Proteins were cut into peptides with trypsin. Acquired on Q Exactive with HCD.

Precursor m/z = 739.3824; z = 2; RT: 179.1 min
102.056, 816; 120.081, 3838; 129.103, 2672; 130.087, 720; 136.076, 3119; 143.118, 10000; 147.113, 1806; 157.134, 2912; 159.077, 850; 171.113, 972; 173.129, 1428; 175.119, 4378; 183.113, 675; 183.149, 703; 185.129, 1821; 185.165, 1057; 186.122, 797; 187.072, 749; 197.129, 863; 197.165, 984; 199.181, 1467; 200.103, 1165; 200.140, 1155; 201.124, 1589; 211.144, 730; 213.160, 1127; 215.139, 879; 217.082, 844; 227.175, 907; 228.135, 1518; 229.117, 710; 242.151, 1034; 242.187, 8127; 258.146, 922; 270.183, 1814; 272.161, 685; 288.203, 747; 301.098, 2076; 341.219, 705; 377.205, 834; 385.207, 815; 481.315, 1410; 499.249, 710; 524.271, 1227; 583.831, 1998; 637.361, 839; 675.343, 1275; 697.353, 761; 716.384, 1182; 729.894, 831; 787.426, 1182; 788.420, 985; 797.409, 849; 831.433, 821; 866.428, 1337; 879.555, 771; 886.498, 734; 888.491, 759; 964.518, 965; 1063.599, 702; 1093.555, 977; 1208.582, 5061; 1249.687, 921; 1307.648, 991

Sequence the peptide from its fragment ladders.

Precursor m/z 739.3824, charge 2+, neutral mass 1476.750 Da.

y ladder (C-terminus first), start = water + proton (19.018):
y1 147.113: +128.095 = K
y3 377.205: +230.092 = a gap that may be E + T, or M + V (this step gives no order)
y4 524.271: +147.066 = F
y5 637.361: +113.090 = L/I
y7 866.428: +229.067 = a gap that may be D + N (this step gives no order)
y9 1093.555: +227.127 = a gap that may be A + R, or L/I + N, or Q + V (this step gives no order)
y10 1208.582: +115.027 = D
y11 1307.648: +99.066 = V
Between the last y ion and the whole peptide (MH+): 170.11 = L/I with the terminal +57.02

b-ion series, N-terminus onward, starting at 1.007 (a proton):
b1 171.113: +170.106 = L/I with the terminal +57.02
b2 270.183: +99.070 = V
b3 385.207: +115.024 = D
b4 499.249: +114.042 = N

Between the cleavages of b 499.249 and y 866.428, by the precursor mass: 113.09 = L/I

What the steps support is [Carbamidomethyl]-LVDNL{229.067}LF{230.092}K; they leave the rest open. I and L are not distinguished.

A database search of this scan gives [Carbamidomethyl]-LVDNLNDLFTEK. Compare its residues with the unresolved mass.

229.067 Da is ND, whose residues add up to 229.070.
230.092 Da is TE, whose residues add up to 230.090.
Peptide mass: 1476.746 Da (calculated).

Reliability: probable
Matched peaks: [(102.056, "imm(E)"), (120.081, "imm(F)"), (129.103, "y1-18"), (130.087, "y1-17"), (143.118, "a1"), (147.113, "y1"), (171.113, "b1"), (200.140, "int NL-28"), (201.124, "int DL-28"), (228.135, "int NL"), (229.117, "int DL"), (242.187, "a2"), (258.146, "y2-18"), (270.183, "b2"), (377.205, "y3"), (385.207, "b3"), (499.249, "b4"), (524.271, "y4"), (637.361, "y5"), (866.428, "y7"), (1093.555, "y9"), (1208.582, "y10"), (1307.648, "y11")]